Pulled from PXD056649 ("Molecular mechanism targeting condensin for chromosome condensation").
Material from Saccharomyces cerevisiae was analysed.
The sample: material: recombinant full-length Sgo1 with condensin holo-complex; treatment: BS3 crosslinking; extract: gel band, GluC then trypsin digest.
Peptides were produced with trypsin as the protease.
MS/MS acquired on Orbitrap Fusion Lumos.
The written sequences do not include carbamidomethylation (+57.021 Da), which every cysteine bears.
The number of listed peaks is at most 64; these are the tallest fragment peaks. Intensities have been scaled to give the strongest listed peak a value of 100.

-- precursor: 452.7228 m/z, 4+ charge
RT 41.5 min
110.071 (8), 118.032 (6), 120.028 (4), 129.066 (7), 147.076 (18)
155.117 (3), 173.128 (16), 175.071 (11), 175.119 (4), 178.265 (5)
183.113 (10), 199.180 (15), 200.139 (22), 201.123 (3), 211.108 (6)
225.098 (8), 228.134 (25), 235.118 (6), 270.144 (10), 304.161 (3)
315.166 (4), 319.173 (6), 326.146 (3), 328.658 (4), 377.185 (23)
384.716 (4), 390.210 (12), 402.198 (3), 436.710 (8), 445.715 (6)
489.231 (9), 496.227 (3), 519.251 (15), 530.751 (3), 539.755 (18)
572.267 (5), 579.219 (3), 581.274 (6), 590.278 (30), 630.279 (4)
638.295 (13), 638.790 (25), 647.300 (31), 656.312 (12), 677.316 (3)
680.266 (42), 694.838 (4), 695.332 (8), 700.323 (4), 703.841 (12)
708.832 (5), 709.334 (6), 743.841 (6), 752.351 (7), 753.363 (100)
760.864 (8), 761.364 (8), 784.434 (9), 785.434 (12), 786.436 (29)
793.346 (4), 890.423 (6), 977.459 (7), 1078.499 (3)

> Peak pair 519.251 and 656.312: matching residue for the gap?
A gap of 137.061 fits histidine (H), residue mass 137.059.

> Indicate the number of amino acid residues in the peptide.
Peptide length = 17 residues.

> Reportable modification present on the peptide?
No reportable modification.

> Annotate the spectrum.
175.12 = y1 +R, 319.17 = y3 +SG, 390.21 = y4 +A, 519.25 = y5 +E, 656.31 = y6 +H, 328.66 = y6++, 753.36 = y7 +P, 377.19 = y7++, 890.42 = y8 +H, 445.72 = y8++, 977.46 = y9 +S, 489.23 = y9++, 1078.50 = y10 +T, 539.76 = y10++, 590.28 = y11++ +T, 647.30 = y12++ +N, 703.84 = y13++ +L, 760.86 = y14++ +N, 175.07 = b2 +SS, 402.20 = b4 +LN, 638.30 = y6-H2O, 436.71 = y8-H2O++, 530.75 = y10-H2O++, 581.27 = y11-H2O++, 638.79 = y12-NH3++, 694.84 = y13-H2O++, 695.33 = y13-NH3++, 752.35 = y14-NH3++, 270.14 = b3-H2O, 147.08 = a2, 173.13 = int. SL-CO, 183.11 = int. SL-H2O, 200.14 = int. LN-CO, 201.12 = int. SL, 225.10 = int. SH, 228.13 = int. LN, 235.12 = int. HP, 315.17 = int. SLN, 326.15 = int. TSH, 110.07 = H immonium, 761.36 = y14++ isotope

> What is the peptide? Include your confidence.
SSLNLNTTSHPHEASGR (prob. 99%)

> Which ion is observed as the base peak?
Peak at m/z 753.363, assigned y7: the last 7 residues (PHEASGR), charge 1+.